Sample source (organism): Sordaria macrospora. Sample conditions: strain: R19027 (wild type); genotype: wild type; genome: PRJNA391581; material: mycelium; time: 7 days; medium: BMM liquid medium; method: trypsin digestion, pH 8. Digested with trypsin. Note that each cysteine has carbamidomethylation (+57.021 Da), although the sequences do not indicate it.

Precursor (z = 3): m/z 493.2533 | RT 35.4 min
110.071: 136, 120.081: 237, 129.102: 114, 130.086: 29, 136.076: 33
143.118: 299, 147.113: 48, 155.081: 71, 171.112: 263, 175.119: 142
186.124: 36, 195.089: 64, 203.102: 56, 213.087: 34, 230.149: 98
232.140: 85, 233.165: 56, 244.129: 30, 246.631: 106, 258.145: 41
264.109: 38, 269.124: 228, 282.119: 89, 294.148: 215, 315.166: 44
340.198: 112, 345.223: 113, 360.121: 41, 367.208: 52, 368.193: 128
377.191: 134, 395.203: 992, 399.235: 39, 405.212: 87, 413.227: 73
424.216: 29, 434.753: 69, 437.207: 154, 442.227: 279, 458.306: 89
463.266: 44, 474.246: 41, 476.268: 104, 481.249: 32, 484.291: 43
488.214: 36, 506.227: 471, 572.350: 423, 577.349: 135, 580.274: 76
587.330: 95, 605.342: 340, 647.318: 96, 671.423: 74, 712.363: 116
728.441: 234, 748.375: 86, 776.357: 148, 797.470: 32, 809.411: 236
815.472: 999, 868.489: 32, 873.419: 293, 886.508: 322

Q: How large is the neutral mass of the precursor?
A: With 1.00728 as the proton mass, (m/z − 1.00728) × 3 = 1476.738 Da.

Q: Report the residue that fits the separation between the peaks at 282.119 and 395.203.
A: Gap: 113.084 | Match: leucine or isoleucine (L/I) | Residue mass: 113.084

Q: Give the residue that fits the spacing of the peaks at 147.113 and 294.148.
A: Between the peaks lies a gap of 147.035, matching methionine (M) with oxidation, for which the residue mass is 147.035.

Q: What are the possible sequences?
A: HGSLPLPGNVPDM[Oxidation]K
Estimated confidence: very strong

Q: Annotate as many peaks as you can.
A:
147.113,y(1)
294.148,y(2)
506.227,y(4)
776.357,y(7)
873.419,y(8)
437.207,y(8) 2+
195.089,b(2)
282.119,b(3)
395.203,b(4)
246.631,b(5) 2+
605.342,b(6)
129.102,y(1)-H2O
130.086,y(1)-NH3
230.149,y(2)-CH4SO
442.227,y(4)-CH4SO
488.214,y(4)-H2O
712.363,y(7)-CH4SO
809.411,y(8)-CH4SO
405.212,y(8)-CH4SO 2+
264.109,b(3)-H2O
377.191,b(4)-H2O
474.246,b(5)-H2O
587.330,b(6)-H2O
367.208,a(4)
577.349,a(6)
258.145,int GSL
269.124,int PGN
360.121,int PDM[Oxidation]
368.193,int PGNV
580.274,int PGNVPD
110.071,imm. H

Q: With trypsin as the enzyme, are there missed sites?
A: None were missed.